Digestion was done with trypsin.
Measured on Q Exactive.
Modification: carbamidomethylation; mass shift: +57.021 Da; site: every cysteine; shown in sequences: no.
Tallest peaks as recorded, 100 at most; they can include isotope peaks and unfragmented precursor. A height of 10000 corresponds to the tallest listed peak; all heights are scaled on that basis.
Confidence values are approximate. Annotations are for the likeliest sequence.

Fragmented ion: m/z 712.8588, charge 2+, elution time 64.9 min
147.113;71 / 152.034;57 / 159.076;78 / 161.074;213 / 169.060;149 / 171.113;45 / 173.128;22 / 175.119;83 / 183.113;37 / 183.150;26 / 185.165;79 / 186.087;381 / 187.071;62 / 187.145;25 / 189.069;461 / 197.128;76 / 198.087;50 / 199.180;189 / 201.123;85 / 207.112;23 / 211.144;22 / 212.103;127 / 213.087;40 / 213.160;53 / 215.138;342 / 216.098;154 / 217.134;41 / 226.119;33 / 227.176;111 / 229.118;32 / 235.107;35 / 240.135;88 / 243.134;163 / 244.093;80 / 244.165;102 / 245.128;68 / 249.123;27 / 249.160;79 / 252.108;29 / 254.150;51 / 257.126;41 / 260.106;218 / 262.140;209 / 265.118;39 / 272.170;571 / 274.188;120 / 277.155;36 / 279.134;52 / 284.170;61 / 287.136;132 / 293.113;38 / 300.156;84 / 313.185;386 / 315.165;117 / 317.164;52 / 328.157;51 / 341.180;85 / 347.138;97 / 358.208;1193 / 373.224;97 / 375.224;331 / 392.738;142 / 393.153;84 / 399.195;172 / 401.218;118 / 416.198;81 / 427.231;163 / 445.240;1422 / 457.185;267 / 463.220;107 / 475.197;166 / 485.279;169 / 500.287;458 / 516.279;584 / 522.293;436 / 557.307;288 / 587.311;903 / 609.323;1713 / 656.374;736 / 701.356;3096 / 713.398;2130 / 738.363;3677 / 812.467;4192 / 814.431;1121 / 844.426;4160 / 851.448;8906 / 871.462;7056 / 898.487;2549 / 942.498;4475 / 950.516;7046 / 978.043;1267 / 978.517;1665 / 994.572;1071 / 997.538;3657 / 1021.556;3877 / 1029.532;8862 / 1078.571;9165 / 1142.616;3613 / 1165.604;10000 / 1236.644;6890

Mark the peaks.
y1: 147.113
y2: 262.140
y3: 375.224
y4: 522.293
y5: 609.323
y6: 738.363
y7: 851.448
y8: 950.516
y9: 1021.556
y10: 1078.571
y11: 1165.604
y12: 1236.644
b2: 189.069
b3: 260.106
b4: 347.138
b6: 475.197
b6-H2O: 457.185
a2: 161.074
int AS: 159.076
int AV: 171.113
int VI-CO: 185.165
int ASG-H2O: 198.087
int LD-CO: 201.123
int SF-CO: 207.112
int VI: 213.160
int IE-CO: 215.138
int ASG: 216.098
int LD: 229.118
int SF: 235.107
int IE: 243.134
int ASGA: 287.136
int SGAV: 315.165
int SFLD: 463.220

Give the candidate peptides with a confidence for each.
GMASGAVIESFLDK (secure)
Probably mixed in: GQPSKPFVGVLSAGINAASPNK (3+, m/z 713.72): b2 186.087, y3 358.208, y4 445.240, y5 516.279, y6 587.311, y7 701.356, y9 871.462, y10 942.498, b10 997.538, y11 1029.532, y12 1142.616